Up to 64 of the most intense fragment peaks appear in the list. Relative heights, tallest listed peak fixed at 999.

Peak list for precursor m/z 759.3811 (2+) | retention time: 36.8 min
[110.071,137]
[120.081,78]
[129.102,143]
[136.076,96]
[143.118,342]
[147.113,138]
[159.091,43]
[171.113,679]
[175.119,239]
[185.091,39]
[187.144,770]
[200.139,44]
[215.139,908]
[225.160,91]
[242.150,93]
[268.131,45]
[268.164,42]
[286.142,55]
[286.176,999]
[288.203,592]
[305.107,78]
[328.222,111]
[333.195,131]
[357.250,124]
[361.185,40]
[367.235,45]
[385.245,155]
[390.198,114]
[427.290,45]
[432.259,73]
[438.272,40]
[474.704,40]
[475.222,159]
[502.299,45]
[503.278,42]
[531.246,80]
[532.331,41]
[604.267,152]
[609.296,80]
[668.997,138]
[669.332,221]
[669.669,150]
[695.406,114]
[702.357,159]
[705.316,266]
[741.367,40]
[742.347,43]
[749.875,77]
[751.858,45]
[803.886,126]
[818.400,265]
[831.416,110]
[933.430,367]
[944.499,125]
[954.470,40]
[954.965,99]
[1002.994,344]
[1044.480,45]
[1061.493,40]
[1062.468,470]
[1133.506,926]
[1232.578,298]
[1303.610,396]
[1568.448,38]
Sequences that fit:
1. TLAVAEDLTENGER [strong]
Molecular formula: C62H104N18O26
Error: +7.1 ppm
Bonds covered: 11 of 13
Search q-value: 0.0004
From protein: Pyruvate carboxylase (PSYICH_LOCUS11609, A0A9P0CYZ9)
Neutral mass: 1516.748 Da
Order not fixed by the main ion series: T1-L2, G12-E13
Ion assignments:
mz,ion
175.12,y1
361.19,y3
475.22,y4
604.27,y5
705.32,y6
818.40,y7
933.43,y8
1062.47,y9
1133.51,y10
1232.58,y11
1303.61,y12
215.14,b2
286.18,b3
385.25,b4
268.16,b3-H2O
367.24,b4-H2O
438.27,b5-H2O
187.14,a2
357.25,a4
143.12,AV-CO internal
171.11,AV internal
242.15,AVA internal

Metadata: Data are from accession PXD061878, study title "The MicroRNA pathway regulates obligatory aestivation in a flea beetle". The sample analysed here came from Psylliodes chrysocephalus. Recorded for this sample: material: whole body, adult females (pool of 4). Digestion: trypsin. Mass spectrometer: Q Exactive. Fragmentation method: HCD.